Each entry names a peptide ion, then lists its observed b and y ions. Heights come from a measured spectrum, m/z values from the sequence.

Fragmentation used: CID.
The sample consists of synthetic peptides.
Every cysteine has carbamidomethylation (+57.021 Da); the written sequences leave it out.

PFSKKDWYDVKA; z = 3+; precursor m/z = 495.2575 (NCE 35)
216.626;2 (y4 2+)
218.150;8 (y2)
245.128;11 (b2)
294.679;5 (b5 2+)
317.218;48 (y3)
332.160;3 (b3)
352.192;10 (b6 2+)
391.198;3 (y6 2+)
432.245;6 (y4)
445.232;10 (b7 2+)
448.711;2 (y7 2+)
460.255;8 (b4)
512.759;5 (y8 2+)
526.764;7 (b8 2+)
576.806;4 (y9 2+)
584.277;100 (b9 2+)
588.350;3 (b5)
595.309;8 (y5)
620.322;46 (y10 2+)
633.811;32 (b10 2+)
693.856;38 (y11 2+)
697.859;15 (b11 2+)
703.377;3 (b6)
781.388;9 (y6)
889.457;2 (b7)
896.415;2 (y7)
1024.510;3 (y8)
1052.520;2 (b8)

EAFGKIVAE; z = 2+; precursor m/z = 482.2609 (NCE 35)
148.060;32 (y1)
201.087;14 (b2)
219.098;100 (y2)
318.166;16 (y3)
348.155;4 (b3)
373.216;4 (b7 2+)
382.221;80 (y7 2+)
405.177;3 (b4)
408.734;4 (b8 2+)
417.740;3 (y8 2+)
431.250;16 (y4)
533.272;1 (b5)
559.345;14 (y5)
616.366;46 (y6)
646.356;3 (b6)
745.424;14 (b7)
763.435;27 (y7)
816.461;12 (b8)
834.472;4 (y8)

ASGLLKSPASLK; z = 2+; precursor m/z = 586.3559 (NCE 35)
216.098;6 (b3)
260.197;6 (y2)
285.684;1 (b6 2+)
301.679;27 (y6 2+)
329.182;22 (b4)
347.229;9 (y3)
365.727;2 (y7 2+)
413.245;2 (b9 2+)
418.266;3 (y4)
422.269;5 (y8 2+)
442.266;24 (b5)
456.761;5 (b10 2+)
478.811;7 (y9 2+)
507.321;52 (y10 2+)
515.319;31 (y5)
550.837;31 (y11 2+)
570.361;8 (b6)
602.351;89 (y6)
657.393;14 (b7)
730.446;100 (y7)
754.446;2 (b8)
825.483;12 (b9)
843.530;74 (y8)
912.515;13 (b10)
956.614;2 (y9)
1013.635;7 (y10)
1025.599;22 (b11)

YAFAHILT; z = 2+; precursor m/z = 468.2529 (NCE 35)
233.150;8 (y2)
235.108;48 (b2)
242.150;2 (y4 2+)
346.234;3 (y3)
351.203;14 (y6 2+)
352.182;9 (b6 2+)
382.176;11 (b3)
386.721;5 (y7 2+)
408.724;75 (b7 2+)
453.213;12 (b4)
483.293;4 (y4)
554.330;16 (y5)
590.272;8 (b5)
701.398;100 (y6)
703.356;18 (b6)
772.435;8 (y7)
816.440;97 (b7)

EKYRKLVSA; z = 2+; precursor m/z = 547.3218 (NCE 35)
177.087;9 (y2)
258.145;3 (b2)
276.155;6 (y3)
337.221;1 (y6 2+)
409.748;5 (b6 2+)
418.753;3 (y7 2+)
421.208;4 (b3)
459.282;100 (b7 2+)
482.801;42 (y8 2+)
502.798;79 (b8 2+)
517.334;9 (y5)
577.309;4 (b4)
673.436;8 (y6)
705.404;12 (b5)
818.488;22 (b6)
836.499;25 (y7)
917.557;14 (b7)

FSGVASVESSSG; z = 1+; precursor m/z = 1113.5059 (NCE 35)
337.135;4 (y4)
391.198;4 (b4)
462.235;19 (b5)
466.178;13 (y5)
549.267;32 (b6)
565.246;13 (y6)
648.335;79 (b7)
652.278;38 (y7)
723.316;62 (y8)
777.378;94 (b8)
822.384;9 (y9)
864.410;81 (b9)
879.405;36 (y10)
951.442;98 (b10)
966.437;49 (y11)
1038.474;100 (b11)

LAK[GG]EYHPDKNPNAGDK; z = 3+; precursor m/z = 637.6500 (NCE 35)
185.128;2 (b2)
262.140;1 (y2)
301.151;5 (y6 2+)
319.161;2 (y3)
358.172;2 (y7 2+)
390.198;3 (y4)
422.220;5 (y8 2+)
427.266;14 (b3)
428.719;6 (b6 2+)
477.246;2 (b7 2+)
479.733;1 (y9 2+)
504.241;4 (y5)
528.259;35 (y10 2+)
534.759;7 (b8 2+)
556.309;11 (b4)
596.789;19 (y11 2+)
598.807;11 (b9 2+)
601.294;16 (y6)
655.828;9 (b10 2+)
678.321;17 (y12 2+)
715.337;17 (y7)
719.372;59 (b5)
742.842;45 (y13 2+)
761.376;5 (b12 2+)
796.894;3 (b13 2+)
825.405;3 (b14 2+)
843.432;7 (y8)
856.431;30 (b6)
863.911;100 (y14 2+)
882.919;15 (b15 2+)
899.429;32 (y15 2+)
1055.512;9 (y10)

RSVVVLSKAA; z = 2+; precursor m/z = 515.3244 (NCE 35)
161.092;3 (y2)
271.176;1 (b5 2+)
289.187;7 (y3)
327.719;2 (b6 2+)
343.209;2 (b3)
371.235;4 (b7 2+)
376.219;9 (y4)
435.282;8 (b8 2+)
442.277;14 (b4)
470.801;84 (b9 2+)
489.303;8 (y5)
541.346;31 (b5)
588.372;2 (y6)
654.430;100 (b6)
741.462;87 (b7)
869.557;30 (b8)
873.540;1 (y9)

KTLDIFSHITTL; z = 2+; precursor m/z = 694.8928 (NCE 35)
230.150;2 (b2)
233.150;8 (y2)
334.197;8 (y3)
343.234;2 (b3)
447.281;3 (y4)
458.261;27 (b4)
471.756;31 (b8 2+)
528.298;40 (b9 2+)
571.345;27 (b5)
578.822;100 (b10 2+)
580.322;2 (y10 2+)
584.340;12 (y5)
629.346;88 (b11 2+)
671.372;24 (y6)
718.413;21 (b6)
805.445;13 (b7)
818.441;29 (y7)
931.525;24 (y8)
942.504;35 (b8)
1046.552;9 (y9)
1055.588;74 (b9)
1156.636;21 (b10)
1159.636;11 (y10)
1260.683;21 (y11)

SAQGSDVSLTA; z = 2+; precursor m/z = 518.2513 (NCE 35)
191.103;43 (y2)
287.135;5 (b3)
304.187;10 (y3)
344.156;10 (b4)
391.219;76 (y4)
431.188;62 (b5)
490.287;43 (y5)
546.215;14 (b6)
605.314;67 (y6)
645.284;100 (b7)
732.316;33 (b8)
749.368;19 (y8)
845.400;62 (b9)
946.448;14 (b10)

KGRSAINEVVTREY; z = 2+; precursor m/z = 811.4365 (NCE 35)
342.225;7 (b3)
429.257;3 (b4)
467.225;5 (y3)
478.270;7 (b9 2+)
500.294;3 (b5)
527.804;5 (b10 2+)
568.273;13 (y4)
578.328;3 (b11 2+)
597.312;3 (y10 2+)
613.378;10 (b6)
640.828;2 (y11 2+)
656.378;23 (b12 2+)
667.341;10 (y5)
718.878;13 (y12 2+)
720.900;100 (b13 2+)
727.421;8 (b7)
747.389;34 (y13 2+)
766.409;34 (y6)
856.464;28 (b8)
895.452;7 (y7)
955.532;13 (b9)
1009.495;16 (y8)
1054.600;18 (b10)
1122.579;10 (y9)
1155.648;3 (b11)
1193.616;11 (y10)
1280.648;30 (y11)